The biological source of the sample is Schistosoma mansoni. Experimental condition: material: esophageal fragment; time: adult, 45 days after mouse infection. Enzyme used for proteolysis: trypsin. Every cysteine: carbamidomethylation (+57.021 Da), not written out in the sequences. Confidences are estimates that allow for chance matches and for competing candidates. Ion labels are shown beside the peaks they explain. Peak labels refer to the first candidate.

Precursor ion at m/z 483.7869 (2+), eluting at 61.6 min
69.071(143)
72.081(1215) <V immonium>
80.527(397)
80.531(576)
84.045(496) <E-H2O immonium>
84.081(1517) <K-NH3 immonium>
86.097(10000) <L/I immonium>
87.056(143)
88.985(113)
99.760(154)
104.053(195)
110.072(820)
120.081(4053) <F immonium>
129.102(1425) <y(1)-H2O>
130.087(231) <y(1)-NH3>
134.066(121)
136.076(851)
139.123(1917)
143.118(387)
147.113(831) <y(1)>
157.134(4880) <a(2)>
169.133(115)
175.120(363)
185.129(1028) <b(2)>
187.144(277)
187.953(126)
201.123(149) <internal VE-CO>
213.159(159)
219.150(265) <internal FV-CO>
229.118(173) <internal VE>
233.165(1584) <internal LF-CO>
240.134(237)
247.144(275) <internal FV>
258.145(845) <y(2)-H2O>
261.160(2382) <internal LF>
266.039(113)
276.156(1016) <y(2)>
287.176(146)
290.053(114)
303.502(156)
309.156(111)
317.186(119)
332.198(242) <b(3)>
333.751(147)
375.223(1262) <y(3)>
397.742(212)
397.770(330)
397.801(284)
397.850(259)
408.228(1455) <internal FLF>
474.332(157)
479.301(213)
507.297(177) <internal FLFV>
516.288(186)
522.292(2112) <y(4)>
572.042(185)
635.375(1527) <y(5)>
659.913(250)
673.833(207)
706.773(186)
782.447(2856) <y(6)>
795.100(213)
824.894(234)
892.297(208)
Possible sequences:
* ALFLFVEK (confident)
Modifications: none; Monoisotopic mass: 965.5586 Da; Explained intensity: 79%; Backbone bonds with an ion: 6 of 7; Observed mass: 965.559 Da